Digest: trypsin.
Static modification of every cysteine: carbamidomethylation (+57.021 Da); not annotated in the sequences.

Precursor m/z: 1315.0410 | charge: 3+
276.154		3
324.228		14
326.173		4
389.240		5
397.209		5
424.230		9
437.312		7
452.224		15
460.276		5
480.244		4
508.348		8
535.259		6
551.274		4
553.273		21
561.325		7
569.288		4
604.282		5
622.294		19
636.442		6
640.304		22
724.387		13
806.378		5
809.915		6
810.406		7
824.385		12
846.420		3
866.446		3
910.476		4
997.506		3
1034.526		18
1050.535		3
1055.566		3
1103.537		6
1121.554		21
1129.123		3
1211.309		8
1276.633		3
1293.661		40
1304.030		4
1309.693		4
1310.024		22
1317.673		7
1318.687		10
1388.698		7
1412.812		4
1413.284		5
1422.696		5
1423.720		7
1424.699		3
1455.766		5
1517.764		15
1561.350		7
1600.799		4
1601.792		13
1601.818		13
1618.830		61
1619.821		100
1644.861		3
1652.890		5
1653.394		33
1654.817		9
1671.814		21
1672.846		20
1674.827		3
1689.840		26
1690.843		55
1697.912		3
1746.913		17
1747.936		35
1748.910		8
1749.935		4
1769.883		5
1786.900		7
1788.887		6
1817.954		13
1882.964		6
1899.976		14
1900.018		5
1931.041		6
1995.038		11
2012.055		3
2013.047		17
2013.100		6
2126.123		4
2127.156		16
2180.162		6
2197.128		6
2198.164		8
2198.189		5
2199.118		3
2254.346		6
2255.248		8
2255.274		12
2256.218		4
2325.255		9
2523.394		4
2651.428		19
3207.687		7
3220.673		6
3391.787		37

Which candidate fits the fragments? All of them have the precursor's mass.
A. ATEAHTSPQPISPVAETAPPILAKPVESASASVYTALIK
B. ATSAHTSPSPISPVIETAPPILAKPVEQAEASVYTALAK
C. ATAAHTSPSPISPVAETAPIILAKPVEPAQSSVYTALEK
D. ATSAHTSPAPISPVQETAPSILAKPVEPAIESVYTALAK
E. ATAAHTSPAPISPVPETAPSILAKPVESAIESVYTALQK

C fits best. In terms of matched b and y ions, the counts are 1 for A, 2 for B, 29 for C, 4 for D and 7 for E.

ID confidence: 99%
Assignments: 1619.821 is b17 iso1, 1618.830 is b17, 1293.661 is y12, 1689.840 is b18, 640.304 is b7, 1671.814 is b18-H2O, 553.273 is b6, 1121.554 is b12, 622.294 is b7-H2O, 1034.526 is b11, 2013.047 is b21, 1746.913 is y16, 1517.764 is b16, 452.224 is b5, 1899.976 is b20, 324.228 is internal PII, 1817.954 is y17, 724.387 is y6, 1601.818 is y15-NH3, 824.385 is b9, 1995.038 is b21-H2O, 1318.687 is b14 iso1, 424.230 is a5, 2325.255 is b24, 508.348 is internal PIILA, 1317.673 is b14, 1786.900 is b19, 437.312 is internal PIIL, 1388.698 is b15, 561.325 is y5, 1931.041 is y18, 535.259 is b6-H2O, 1103.537 is b12-H2O, 809.915 is b17^2, 636.442 is internal PIILAK, 389.240 is y3, 806.378 is b9-H2O, 460.276 is y4, 1422.696 is y13, 397.209 is internal PVAE, 569.288 is internal PVAETA, 2126.123 is b22, 910.476 is y8, 1600.799 is b17-H2O, 997.506 is y9, 1276.633 is y12-NH3, 276.154 is y2